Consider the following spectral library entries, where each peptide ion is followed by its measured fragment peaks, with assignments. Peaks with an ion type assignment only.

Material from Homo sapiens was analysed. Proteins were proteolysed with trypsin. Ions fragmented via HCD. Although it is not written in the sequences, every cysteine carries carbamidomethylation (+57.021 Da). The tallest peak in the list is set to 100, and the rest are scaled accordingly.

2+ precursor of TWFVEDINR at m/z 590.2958
{120.082, 19} "F immonium"
{159.093, 8} "W immonium"
{175.120, 12} "y1"
{219.151, 6} "internal FV-CO"
{247.146, 3} "internal FV"
{260.141, 54} "a2"
{288.137, 45} "b2"
{402.249, 14} "y3"
{435.206, 8} "b3"
{500.253, 3} "y4-NH3"
{517.275, 11} "y4"
{646.321, 28} "y5"
{745.389, 38} "y6"
{875.435, 4} "y7-NH3"
{892.459, 100} "y7"
Estimated confidence: 99%